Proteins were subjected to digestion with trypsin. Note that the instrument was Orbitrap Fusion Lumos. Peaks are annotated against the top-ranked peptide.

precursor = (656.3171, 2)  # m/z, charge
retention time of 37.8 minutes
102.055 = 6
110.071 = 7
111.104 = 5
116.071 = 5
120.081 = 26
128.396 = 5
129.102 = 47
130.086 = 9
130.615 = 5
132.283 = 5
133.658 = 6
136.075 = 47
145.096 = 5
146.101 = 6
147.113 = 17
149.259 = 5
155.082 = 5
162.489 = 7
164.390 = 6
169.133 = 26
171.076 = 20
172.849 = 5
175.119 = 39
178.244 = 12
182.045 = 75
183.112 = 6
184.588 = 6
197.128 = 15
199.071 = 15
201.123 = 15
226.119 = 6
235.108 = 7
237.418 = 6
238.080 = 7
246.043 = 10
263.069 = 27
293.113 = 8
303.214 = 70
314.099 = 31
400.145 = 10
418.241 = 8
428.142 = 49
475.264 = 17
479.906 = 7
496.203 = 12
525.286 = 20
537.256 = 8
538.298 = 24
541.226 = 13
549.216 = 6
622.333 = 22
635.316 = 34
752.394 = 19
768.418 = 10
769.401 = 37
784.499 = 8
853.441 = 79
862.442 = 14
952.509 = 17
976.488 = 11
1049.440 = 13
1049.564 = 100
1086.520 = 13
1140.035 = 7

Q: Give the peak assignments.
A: imm. Y 136.075, y1 175.119, b2-CH4SO 199.071, b2 263.069, y9^2 525.286, y4 538.298, y5-H2O 635.316, y6 752.394, y7 853.441, y8 952.509, y9 1049.564

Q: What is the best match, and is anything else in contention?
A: DM(+15.99)PVTVDYLSR
Confidence: very strong
Other candidates: none

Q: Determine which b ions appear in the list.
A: b2.